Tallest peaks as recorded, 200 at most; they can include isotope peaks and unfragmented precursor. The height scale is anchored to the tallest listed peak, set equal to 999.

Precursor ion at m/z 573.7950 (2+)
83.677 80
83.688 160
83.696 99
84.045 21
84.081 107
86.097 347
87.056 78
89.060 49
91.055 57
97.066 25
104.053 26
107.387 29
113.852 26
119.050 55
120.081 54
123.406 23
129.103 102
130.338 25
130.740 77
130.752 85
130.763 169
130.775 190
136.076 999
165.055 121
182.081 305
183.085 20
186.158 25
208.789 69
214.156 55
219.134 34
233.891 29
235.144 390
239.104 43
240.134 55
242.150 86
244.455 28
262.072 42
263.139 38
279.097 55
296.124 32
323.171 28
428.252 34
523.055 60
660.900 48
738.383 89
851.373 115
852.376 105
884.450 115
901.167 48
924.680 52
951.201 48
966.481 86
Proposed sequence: YVEKFALNY
Reliability: 98%
Molecular formula: C56H79N11O15 | Precursor mass error: -0.2 ppm | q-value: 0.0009 | Species: Homo sapiens | Precursor neutral mass: 1145.575 Da
Marked peaks: 84.045 -> Imm-E-H2O; 84.081 -> Imm-K-NH3; 86.097 -> Imm-L/I; 87.056 -> Imm-N; 120.081 -> Imm-F; 136.076 -> Imm-Y; 182.081 -> y1; 183.085 -> y1 13C; 235.144 -> a2; 263.139 -> b2; 279.097 -> y2-NH3; 296.124 -> y2; 738.383 -> b6; 884.450 -> y7

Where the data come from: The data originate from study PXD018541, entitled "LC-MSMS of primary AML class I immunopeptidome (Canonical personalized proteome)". The sample was obtained from Homo sapiens. Recorded for this sample: material: leukemic blasts; clinical group: acute myeloid leukemia; extract: MHC class I peptides. The spectra come from peptides that were not subjected to protease digestion. MS used: Q Exactive HF.